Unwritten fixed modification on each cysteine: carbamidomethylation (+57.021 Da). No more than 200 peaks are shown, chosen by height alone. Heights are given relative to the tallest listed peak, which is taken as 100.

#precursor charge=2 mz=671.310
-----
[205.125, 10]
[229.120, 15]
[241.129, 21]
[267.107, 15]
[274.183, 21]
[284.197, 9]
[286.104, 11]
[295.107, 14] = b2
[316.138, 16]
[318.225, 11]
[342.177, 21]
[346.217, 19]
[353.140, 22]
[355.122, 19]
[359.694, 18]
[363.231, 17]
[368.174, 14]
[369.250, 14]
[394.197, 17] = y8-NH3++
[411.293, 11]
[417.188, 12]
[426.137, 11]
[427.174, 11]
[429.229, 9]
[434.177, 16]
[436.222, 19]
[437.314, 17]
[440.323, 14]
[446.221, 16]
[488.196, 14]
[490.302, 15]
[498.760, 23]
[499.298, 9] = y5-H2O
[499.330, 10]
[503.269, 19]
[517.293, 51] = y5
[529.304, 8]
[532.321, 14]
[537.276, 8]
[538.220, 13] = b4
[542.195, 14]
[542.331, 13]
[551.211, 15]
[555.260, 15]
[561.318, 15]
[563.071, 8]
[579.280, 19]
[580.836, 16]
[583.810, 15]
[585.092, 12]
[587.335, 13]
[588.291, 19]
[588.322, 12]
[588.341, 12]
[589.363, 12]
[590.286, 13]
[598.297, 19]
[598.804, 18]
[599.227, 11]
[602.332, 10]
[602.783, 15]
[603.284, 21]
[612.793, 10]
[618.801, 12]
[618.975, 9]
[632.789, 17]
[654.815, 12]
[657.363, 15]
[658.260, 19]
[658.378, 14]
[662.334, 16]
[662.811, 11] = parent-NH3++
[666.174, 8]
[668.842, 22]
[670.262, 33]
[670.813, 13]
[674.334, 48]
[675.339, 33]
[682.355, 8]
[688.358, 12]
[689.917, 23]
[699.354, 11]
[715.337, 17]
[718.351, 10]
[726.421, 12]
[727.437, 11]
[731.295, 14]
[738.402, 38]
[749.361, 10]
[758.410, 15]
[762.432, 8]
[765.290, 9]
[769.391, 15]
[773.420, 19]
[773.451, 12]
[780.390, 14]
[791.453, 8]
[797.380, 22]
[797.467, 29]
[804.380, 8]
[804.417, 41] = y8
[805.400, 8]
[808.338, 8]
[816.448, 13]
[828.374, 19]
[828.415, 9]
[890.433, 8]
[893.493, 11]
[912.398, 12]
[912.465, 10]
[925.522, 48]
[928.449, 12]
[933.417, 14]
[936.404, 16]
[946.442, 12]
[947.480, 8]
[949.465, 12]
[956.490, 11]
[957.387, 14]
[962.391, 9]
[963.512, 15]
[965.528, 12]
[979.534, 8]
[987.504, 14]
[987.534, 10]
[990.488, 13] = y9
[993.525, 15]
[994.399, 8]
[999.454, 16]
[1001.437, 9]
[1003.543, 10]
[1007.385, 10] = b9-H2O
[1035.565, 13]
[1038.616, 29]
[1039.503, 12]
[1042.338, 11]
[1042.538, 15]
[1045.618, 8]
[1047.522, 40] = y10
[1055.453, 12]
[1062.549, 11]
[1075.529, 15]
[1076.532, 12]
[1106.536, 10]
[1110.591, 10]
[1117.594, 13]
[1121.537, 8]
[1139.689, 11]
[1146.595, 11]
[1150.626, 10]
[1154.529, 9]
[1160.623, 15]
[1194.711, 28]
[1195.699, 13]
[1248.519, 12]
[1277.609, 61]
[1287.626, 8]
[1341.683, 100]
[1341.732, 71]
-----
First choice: M(+15.99)FGWSEAEAIGK
Conf.: 90%
Chemical formula: C60H88N14O19S
Explained intensity: 9%
Cleavages seen: 4 of 11
From protein: Sensor protein FixL (fixL, A0A0H3C7U2)
Neutral mass: 1340.605 Da
Residues whose order the peaks leave open: M1-F2, S5-A7, E8-K12

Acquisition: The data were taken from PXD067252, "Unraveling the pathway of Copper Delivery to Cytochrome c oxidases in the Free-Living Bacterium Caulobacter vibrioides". The sample was obtained from Caulobacter vibrioides NA1000. Sample details: strain: NA1000; material: whole cells. Protease used: trypsin. Measurements were performed with timsTOF Pro as the instrument.